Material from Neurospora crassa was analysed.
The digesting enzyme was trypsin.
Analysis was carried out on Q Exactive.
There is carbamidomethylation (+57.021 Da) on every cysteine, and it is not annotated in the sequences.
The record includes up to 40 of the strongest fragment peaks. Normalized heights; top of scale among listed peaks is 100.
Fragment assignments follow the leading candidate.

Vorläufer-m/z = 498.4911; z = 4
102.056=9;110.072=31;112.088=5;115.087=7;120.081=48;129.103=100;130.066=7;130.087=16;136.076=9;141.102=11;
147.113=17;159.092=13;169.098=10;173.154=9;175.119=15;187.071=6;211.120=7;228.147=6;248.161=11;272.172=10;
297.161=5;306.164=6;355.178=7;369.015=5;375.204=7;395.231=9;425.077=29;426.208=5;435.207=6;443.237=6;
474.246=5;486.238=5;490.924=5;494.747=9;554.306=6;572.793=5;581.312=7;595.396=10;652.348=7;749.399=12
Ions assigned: 147.113 -> y1 +K, 248.161 -> y2 +T, 395.231 -> y3 +F, 581.312 -> y4 +W, 652.348 -> y5 +A, 749.399 -> y6 +P, 375.204 -> y6++, 228.147 -> b2 +AR, 129.103 -> y1-H2O, 130.087 -> y1-NH3, 211.120 -> b2-NH3, 426.208 -> b4-H3PO4, 554.306 -> b5-H3PO4, 306.164 -> b6-H3PO4++, 435.207 -> b8-H3PO4++, 572.793 -> b10-H3PO4++, 355.178 -> int PAW, 102.056 -> immonium E, 112.088 -> immonium R-NH3, 120.081 -> immonium F, 159.092 -> immonium W
Likeliest peptide: ARES[Phospho]KGEEFKPAWFTK
Assignment confidence: very high
Chemical formula: C88H132N23O28P
Monoisotopic mass: 1989.9350 Da
Error: +0.2 ppm
Bonds covered: 7 of 15
Protein match: Oxysterol binding protein 1 (NCU00579, V5IQK7)
Protein positions: 1180-1195